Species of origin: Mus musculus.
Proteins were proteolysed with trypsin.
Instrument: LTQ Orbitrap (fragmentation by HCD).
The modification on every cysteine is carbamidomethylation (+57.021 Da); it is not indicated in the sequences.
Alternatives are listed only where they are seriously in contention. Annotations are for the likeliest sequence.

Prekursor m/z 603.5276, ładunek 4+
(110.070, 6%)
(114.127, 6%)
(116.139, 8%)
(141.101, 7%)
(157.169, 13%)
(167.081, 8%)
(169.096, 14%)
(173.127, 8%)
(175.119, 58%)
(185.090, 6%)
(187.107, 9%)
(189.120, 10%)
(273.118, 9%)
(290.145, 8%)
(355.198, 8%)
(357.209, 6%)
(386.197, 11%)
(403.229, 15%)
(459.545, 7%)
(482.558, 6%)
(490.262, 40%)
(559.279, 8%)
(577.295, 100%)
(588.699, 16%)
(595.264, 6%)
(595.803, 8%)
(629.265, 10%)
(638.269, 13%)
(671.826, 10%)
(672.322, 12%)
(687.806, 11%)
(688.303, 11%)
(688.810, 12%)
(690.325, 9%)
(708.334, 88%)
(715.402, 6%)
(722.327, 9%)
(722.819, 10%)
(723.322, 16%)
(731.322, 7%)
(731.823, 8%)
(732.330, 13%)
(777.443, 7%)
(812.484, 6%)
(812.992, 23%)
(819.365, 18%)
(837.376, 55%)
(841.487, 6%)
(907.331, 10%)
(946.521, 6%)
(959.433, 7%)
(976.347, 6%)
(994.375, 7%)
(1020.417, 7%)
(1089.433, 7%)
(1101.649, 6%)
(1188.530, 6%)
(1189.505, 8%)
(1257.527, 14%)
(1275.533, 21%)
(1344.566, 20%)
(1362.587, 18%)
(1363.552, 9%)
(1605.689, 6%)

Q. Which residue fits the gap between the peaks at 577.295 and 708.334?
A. The interval measures 131.039 and matches methionine (M), residue mass 131.040.

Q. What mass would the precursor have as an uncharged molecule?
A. 2410.081 Da, obtained as 4 × (m/z − 1.00728).

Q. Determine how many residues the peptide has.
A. Peptide length = 24 residues.

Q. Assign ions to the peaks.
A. 110.070 imm H | 167.081 int. SP-H2O | 169.096 b2-H2O | 175.119 y1 | 185.090 int. SP | 187.107 b2 | 273.118 y2-NH3 | 290.145 y2 | 355.198 b4 | 403.229 y3 | 490.262 y4 | 559.279 y5-H2O | 577.295 y5 | 687.806 b15^2+ | 688.303 b15^2+ M+1 | 688.810 b15^2+ M+2 | 690.325 y6-H2O | 708.334 y6 | 731.322 b16^2+ | 731.823 b16^2+ M+1 | 732.330 b16^2+ M+2 | 819.365 y7-H2O | 837.376 y7 | 1605.689 y15

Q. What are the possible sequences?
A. [Dimethyl]-ASPALGSGHHDGSGDSLEMSSLDR (prob. 90%)

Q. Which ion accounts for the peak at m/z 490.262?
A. Ion: y4. m/z: 490.262. Corresponds to the last 4 residues (SLDR), charge 1+.

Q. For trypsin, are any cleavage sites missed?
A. The peptide contains none.